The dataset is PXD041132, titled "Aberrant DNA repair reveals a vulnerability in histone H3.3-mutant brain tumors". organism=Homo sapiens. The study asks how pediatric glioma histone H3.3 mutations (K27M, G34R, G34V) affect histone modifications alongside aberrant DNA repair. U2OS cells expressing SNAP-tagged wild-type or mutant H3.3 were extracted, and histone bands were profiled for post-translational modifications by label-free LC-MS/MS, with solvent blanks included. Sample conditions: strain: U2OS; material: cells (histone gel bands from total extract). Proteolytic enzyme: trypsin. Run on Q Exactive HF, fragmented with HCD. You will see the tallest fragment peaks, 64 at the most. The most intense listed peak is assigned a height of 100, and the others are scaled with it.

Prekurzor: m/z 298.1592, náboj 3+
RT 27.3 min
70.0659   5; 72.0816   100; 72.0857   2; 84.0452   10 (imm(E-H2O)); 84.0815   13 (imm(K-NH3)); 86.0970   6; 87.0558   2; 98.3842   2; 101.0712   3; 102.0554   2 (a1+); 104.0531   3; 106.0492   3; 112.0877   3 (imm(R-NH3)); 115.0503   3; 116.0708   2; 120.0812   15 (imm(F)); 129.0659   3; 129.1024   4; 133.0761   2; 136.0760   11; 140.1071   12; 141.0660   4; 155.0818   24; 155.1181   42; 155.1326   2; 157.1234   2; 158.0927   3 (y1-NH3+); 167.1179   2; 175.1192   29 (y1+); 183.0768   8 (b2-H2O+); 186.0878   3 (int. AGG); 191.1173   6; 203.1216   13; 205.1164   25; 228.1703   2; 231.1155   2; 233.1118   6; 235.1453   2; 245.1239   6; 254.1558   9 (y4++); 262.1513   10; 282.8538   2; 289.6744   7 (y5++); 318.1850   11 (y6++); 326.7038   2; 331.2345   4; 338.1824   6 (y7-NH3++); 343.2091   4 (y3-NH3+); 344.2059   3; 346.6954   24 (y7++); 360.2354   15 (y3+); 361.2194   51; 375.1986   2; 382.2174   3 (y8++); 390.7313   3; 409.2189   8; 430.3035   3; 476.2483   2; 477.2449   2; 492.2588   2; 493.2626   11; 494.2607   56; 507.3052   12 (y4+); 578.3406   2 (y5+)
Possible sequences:
  EAGGAFGKR (99%)
Modified residues: none
Chemical formula: C38H61N13O12
Precursor error: -0.6 ppm
Intensity explained: 28%
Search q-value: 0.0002
Species: Homo sapiens
Observed mass: 891.456 Da
Order not shown by the fragments: G7-K8